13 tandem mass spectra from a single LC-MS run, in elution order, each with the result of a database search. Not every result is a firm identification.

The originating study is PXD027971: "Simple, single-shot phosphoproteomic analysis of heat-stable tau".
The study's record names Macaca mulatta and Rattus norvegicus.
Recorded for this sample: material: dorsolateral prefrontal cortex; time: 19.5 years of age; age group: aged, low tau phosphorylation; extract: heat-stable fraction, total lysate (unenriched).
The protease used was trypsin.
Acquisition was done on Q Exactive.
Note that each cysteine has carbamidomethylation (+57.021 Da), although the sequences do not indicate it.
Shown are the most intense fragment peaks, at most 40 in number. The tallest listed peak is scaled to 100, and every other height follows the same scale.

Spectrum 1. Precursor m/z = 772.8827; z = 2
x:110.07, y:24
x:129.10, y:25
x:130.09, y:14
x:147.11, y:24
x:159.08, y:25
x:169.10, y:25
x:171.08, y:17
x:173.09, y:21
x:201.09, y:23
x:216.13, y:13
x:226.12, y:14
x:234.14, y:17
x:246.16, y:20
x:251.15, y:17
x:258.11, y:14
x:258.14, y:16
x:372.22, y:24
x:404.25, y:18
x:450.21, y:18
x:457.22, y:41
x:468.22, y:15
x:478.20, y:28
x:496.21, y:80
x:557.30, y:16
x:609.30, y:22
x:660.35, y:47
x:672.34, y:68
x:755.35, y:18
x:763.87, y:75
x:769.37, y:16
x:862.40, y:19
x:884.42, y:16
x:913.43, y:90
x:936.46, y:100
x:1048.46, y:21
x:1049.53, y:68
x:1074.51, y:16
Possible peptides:
#1 EASAHISDDKSGLSK (confidence 90%)
Calculated mass: 1543.7478 Da
Mass error: +2.0 ppm
Intensity explained: 56%
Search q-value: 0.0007
Peaks accounted for: y1 at 147.11; y2 at 234.14; y4 at 404.25; y9 at 936.46; y10 at 1049.53; b2 at 201.09; b5 at 496.21; b6 at 609.30; y1-H2O at 129.10; y1-NH3 at 130.09; y2-H2O at 216.13; b5-H2O at 478.20; a2 at 173.09; a5 at 468.22; precursor-H2O^2 at 763.87; internal-AS at 159.08; internal-HI at 251.15; internal-SGL at 258.14; Imm-H at 110.07

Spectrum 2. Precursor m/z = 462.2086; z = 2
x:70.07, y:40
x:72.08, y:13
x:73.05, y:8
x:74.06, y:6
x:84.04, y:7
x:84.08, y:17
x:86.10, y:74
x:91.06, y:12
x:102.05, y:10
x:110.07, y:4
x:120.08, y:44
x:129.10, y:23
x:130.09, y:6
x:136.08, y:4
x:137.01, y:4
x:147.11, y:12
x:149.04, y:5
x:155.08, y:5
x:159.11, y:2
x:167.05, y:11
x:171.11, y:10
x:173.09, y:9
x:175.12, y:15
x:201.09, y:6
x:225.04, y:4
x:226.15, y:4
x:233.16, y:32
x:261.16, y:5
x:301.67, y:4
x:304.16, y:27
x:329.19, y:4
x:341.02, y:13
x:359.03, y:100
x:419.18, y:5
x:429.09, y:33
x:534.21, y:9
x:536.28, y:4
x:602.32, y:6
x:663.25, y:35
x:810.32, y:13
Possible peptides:
#1 LFEDDER (confidence 99%)
Calculated mass: 922.4032 Da
Mass error: -0.6 ppm
Intensity explained: 43%
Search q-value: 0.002
Peaks accounted for: y1 at 175.12; y2 at 304.16; y3 at 419.18; y4 at 534.21; y5 at 663.25; y6 at 810.32; b2 at 261.16; a2 at 233.16; Imm-E-H2O at 84.04; Imm-L/I at 86.10; Imm-E at 102.05; Imm-F at 120.08

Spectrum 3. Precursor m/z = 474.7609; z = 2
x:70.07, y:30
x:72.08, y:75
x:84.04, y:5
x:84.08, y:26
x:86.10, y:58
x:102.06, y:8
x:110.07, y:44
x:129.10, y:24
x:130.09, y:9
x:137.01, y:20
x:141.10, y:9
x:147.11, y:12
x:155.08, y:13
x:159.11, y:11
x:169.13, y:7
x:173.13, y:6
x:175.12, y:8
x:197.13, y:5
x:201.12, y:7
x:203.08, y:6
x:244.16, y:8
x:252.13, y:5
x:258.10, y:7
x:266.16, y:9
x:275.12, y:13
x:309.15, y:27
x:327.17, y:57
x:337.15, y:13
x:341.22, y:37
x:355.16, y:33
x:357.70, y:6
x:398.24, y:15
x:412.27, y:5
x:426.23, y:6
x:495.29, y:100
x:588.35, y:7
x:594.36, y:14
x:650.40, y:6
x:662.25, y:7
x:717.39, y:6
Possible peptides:
#1 (pyro)-QGSVVPGPPK (confidence 99%)
Calculated mass: 947.5076 Da
Mass error: -0.4 ppm
Intensity explained: 64%
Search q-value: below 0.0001
Peaks accounted for: y1 at 147.11; y2 at 244.16; y3 at 341.22; y4 at 398.24; y5 at 495.29; y6 at 594.36; b4 at 355.16; y1-H2O at 129.10; y1-NH3 at 130.09; b4-H2O at 337.15; a1 at 84.04; a4 at 327.17; internal-PG at 155.08; internal-VP-CO at 169.13; internal-VP at 197.13; internal-PGP at 252.13; Imm-P at 70.07; Imm-V at 72.08; Imm-K-NH3 at 84.08

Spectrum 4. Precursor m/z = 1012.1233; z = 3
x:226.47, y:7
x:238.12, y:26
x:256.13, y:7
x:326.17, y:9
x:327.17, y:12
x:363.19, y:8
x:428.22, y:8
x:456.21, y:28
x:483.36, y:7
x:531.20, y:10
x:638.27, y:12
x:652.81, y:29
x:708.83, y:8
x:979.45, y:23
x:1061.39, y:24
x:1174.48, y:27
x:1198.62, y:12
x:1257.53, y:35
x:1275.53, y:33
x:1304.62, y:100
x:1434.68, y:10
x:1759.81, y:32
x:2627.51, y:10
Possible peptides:
#1 M(ox)EFHDQQELTPSAAEPLDTKEEESEK (confidence 60%)
Peaks accounted for: y3 at 363.19; y8 at 979.45; y11 at 1304.62; y11^2 at 652.81; y16 at 1759.81; b8 at 1061.39; b8^2 at 531.20; b9 at 1174.48; b10 at 1275.53; b10^2 at 638.27; y12-NH3^2 at 708.83; b10-H2O at 1257.53; internal-PSA-H2O at 238.12; internal-PSA at 256.13; internal-PLD at 326.17; internal-PSAA at 327.17; internal-PSAAE at 456.21

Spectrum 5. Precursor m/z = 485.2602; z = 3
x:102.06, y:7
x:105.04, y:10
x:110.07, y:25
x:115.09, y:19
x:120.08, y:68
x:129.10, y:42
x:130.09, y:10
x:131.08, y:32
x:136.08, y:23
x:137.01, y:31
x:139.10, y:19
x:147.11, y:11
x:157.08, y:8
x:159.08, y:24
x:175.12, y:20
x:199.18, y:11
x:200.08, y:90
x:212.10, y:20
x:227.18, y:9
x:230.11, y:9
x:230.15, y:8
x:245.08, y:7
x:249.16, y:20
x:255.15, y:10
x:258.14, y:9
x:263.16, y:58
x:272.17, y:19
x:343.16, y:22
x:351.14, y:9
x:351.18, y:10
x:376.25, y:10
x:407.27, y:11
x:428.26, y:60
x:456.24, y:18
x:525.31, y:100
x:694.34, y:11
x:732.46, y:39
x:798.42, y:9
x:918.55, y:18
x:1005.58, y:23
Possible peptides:
#1 ILNDLSSDAPGVPR (confidence 99%)
Calculated mass: 1452.7573 Da
Mass error: +1.0 ppm
Intensity explained: 35%
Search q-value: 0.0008
Peaks accounted for: y1 at 175.12; y2 at 272.17; y4 at 428.26; y5 at 525.31; y5^2 at 263.16; y8 at 798.42; b2 at 227.18; b4 at 456.24; y2-NH3 at 255.15; a2 at 199.18; internal-LND at 343.16
Probably mixed in: ASAAFSSVGSVITKK (3+, m/z 484.94): y1 at 147.11; b2 at 159.08; b3 at 230.11; y3 at 376.25; y7 at 732.46; y10 at 1005.58

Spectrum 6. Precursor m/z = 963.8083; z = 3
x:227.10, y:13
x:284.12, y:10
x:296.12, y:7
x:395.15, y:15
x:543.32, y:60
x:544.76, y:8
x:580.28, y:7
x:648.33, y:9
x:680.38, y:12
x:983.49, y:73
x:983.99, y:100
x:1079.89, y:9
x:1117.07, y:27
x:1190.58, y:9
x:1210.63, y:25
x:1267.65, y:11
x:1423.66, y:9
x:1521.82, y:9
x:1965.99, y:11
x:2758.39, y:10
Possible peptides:
#1 AQGPESSPAVPPTSSGTAGPGNYVHPLTGR (confidence 60%)
Peaks accounted for: y5 at 543.32; y6 at 680.38; y11 at 1210.63; y12 at 1267.65; y20 at 1965.99; y20^2 at 983.49; y23^2 at 1117.07; internal-PE at 227.10; internal-GPE at 284.12; y20^2 M+1 at 983.99

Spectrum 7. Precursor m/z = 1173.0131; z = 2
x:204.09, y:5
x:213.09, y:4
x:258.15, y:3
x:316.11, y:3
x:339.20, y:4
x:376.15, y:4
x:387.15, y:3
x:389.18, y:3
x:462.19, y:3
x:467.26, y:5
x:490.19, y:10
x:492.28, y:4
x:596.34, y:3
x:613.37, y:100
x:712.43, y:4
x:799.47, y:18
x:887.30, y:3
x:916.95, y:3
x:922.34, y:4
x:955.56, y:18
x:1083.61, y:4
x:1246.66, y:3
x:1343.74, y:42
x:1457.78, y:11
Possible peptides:
#1 EESS(ph)PDYNPYQGVSVPLQQK (confidence 70%)
#2 EES(ph)SPDYNPYQGVSVPLQQK (confidence 15%)
Peaks accounted for, assuming the first: y5 at 613.37; y6 at 712.43; y7 at 799.47; y9 at 955.56; y10 at 1083.61; y11 at 1246.66; y12 at 1343.74; y13 at 1457.78; y16^2 at 916.95; y2-NH3 at 258.15; y5-NH3 at 596.34; internal-PD at 213.09; internal-PLQ at 339.20; internal-PDY at 376.15; internal-PYQ at 389.18; internal-PLQQ at 467.26; internal-PDYN at 490.19

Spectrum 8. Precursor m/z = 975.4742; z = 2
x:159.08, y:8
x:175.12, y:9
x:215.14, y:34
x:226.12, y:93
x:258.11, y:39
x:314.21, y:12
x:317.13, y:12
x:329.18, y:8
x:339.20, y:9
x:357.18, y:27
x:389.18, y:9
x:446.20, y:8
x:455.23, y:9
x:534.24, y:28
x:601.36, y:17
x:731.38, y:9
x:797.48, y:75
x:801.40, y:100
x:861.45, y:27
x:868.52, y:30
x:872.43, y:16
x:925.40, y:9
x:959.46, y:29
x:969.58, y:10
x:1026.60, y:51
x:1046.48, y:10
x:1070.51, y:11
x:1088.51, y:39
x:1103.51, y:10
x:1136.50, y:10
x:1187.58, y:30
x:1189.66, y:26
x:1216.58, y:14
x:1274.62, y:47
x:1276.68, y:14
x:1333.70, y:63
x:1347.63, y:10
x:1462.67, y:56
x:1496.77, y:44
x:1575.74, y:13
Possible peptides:
#1 TSSVLGMSVESAPAVEEEK (confidence 99%)
Calculated mass: 1948.9299 Da
Mass error: +2.0 ppm
Intensity explained: 41%
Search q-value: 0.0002
Peaks accounted for: y4 at 534.24; y7 at 801.40; y8 at 872.43; y9 at 959.46; y10 at 1088.51; y11 at 1187.58; y12 at 1274.62; y14 at 1462.67; y15 at 1575.74; y10-H2O at 1070.51; b3-H2O at 258.11; b4-H2O at 357.18; internal-APAV at 339.20
Probably mixed in: TGAPQYGSYGTAPVNLNIK (2+, m/z 976.00): b2 at 159.08; b5 at 455.23; y5 at 601.36; y7 at 797.48; y8 at 868.52; b9 at 925.40; y9 at 969.58; y10 at 1026.60; y11 at 1189.66; y12 at 1276.68; y14 at 1496.77

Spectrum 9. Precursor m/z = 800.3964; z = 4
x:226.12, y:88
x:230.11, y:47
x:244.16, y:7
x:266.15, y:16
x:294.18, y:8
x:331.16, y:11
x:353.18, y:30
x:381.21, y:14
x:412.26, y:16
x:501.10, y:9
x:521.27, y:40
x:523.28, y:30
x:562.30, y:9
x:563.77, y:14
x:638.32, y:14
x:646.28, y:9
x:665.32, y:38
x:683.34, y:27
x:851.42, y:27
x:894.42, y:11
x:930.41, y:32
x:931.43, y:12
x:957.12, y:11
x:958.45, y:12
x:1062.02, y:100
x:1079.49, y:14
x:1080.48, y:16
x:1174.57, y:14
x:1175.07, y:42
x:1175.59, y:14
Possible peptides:
#1 TQTPPASPAPQPTEERLPSSPVYEDAASFK (confidence 90%)
Calculated mass: 3197.5517 Da
Mass error: +1.5 ppm
Intensity explained: 75%
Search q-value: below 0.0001
Peaks accounted for: y2 at 294.18; y3 at 381.21; y5 at 523.28; y6 at 638.32; y8 at 930.41; y10^2 at 563.77; y19^2 at 1062.02; y21^2 at 1174.57; b2 at 230.11; b3 at 331.16; b7 at 683.34; b9 at 851.42; b7-H2O at 665.32; internal-PQ at 226.12; internal-PPA at 266.15; internal-PPAS at 353.18; internal-PPASPA at 521.27

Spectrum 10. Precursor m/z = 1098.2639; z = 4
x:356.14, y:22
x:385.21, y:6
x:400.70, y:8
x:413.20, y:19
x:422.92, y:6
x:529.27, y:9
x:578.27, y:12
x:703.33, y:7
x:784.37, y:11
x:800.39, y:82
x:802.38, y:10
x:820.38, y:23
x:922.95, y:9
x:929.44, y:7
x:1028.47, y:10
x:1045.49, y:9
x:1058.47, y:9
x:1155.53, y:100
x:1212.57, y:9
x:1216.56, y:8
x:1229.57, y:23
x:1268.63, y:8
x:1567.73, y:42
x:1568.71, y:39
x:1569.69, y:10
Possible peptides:
#1 EFQTGKEPQPSPPAQETGYSTLAQSYPSDLPEEPSSPQER (confidence 90%)
Calculated mass: 4389.0197 Da
Mass error: +1.5 ppm
Intensity explained: 84%
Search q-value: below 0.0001
Peaks accounted for: y4 at 529.27; y6 at 703.33; y7 at 800.39; y7^2 at 400.70; y8 at 929.44; y9 at 1058.47; y10 at 1155.53; y10^2 at 578.27; y11 at 1268.63; y14 at 1567.73; y14^2 at 784.37; b7 at 820.38; b9 at 1045.49; b11 at 1229.57; b7-H2O at 802.38; b9-NH3 at 1028.47; b11-NH3 at 1212.57; internal-PEE at 356.14; internal-PSDL at 413.20

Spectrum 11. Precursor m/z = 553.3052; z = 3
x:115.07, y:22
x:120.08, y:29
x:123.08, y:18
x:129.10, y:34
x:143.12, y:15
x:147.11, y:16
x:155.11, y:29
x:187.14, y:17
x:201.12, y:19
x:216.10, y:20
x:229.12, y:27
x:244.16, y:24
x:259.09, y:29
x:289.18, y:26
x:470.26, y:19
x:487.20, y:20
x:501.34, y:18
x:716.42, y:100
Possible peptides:
#1 VEEEIQTLSQVLAAK (confidence 90%)
Calculated mass: 1656.8934 Da
Mass error: +0.2 ppm
Intensity explained: 64%
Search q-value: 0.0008
Peaks accounted for: y1 at 147.11; y3 at 289.18; y5 at 501.34; y7 at 716.42; b2 at 229.12; b4 at 487.20; y1-H2O at 129.10; a2 at 201.12; internal-SQ at 216.10; internal-EE at 259.09

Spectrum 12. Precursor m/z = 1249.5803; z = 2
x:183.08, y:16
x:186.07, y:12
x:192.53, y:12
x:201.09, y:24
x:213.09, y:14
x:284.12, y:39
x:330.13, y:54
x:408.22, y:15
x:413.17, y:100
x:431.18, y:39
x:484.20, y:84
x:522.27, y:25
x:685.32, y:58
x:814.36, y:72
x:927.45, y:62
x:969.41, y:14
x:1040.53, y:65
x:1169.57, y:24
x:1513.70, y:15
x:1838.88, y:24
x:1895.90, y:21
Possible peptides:
#1 (ac)-SAETATGPTEDQVEILEYNFNK (confidence 99%)
Calculated mass: 2497.1496 Da
Mass error: -1.4 ppm
Intensity explained: 88%
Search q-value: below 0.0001
Peaks accounted for: y3 at 408.22; y4 at 522.27; y5 at 685.32; y6 at 814.36; y7 at 927.45; y8 at 1040.53; y9 at 1169.57; y15 at 1838.88; y16 at 1895.90; b2 at 201.09; b3 at 330.13; b4 at 431.18; b2-H2O at 183.08; b4-H2O at 413.17; b5-H2O at 484.20; b10-H2O at 969.41

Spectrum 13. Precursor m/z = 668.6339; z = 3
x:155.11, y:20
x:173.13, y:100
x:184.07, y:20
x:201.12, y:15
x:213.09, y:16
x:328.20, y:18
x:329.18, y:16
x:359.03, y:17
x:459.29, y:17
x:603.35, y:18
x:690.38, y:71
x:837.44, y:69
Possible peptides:
#1 SIFDDDMDDIFSSGIQAK (confidence 90%)
Calculated mass: 2002.8830 Da
Mass error: -1.6 ppm
Intensity explained: 82%
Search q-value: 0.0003
Peaks accounted for: y4 at 459.29; y6 at 603.35; y7 at 690.38; y8 at 837.44; b2 at 201.12; y3-H2O at 328.20; y3-NH3 at 329.18; a2 at 173.13